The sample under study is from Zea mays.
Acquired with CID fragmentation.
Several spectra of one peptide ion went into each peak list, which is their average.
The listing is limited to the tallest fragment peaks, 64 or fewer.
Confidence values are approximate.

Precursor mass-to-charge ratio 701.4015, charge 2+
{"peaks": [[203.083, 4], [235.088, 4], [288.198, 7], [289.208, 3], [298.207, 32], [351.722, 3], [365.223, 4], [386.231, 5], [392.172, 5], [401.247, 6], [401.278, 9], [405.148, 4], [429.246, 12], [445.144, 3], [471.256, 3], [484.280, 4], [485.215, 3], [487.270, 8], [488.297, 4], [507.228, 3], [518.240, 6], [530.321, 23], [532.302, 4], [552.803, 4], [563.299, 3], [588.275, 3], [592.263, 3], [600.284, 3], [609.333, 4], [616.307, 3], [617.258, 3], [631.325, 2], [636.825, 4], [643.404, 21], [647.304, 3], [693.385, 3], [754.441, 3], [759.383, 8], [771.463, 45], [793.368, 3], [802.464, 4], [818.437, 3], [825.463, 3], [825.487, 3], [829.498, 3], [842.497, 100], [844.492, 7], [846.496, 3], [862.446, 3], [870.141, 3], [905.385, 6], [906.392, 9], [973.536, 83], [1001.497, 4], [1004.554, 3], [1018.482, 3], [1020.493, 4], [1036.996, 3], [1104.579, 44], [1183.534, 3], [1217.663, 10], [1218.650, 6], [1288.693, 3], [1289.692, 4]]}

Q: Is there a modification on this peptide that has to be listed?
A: No reportable modification.

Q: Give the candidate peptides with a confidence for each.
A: IALMMAQIEILR - 99%

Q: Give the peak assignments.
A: 288.198 (y(2)+) | 401.278 (y(3)+) | 530.321 (y(4)+) | 643.404 (y(5)+) | 771.463 (y(6)+) | 386.231 (y(6)++) | 842.497 (y(7)+) | 973.536 (y(8)+) | 487.270 (y(8)++) | 1104.579 (y(9)+) | 1217.663 (y(10)+) | 609.333 (y(10)++) | 1288.693 (y(11)+) | 298.207 (b(3)+) | 429.246 (b(4)+) | 631.325 (b(6)+) | 759.383 (b(7)+) | 1001.497 (b(9)+) | 754.441 (y(6)-NH3+) | 825.463 (y(7)-NH3+) | 401.247 (a(4)+) | 203.083 (int(MA)) | 1218.650 (y(10)+ 13C) | 1289.692 (y(11)+ 13C)

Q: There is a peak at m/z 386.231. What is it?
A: The ion y(6)++ accounts for m/z 386.231: the last 6 residues (QIEILR), charge 2+.

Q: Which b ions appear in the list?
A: b3, b4, b6, b7 and b9.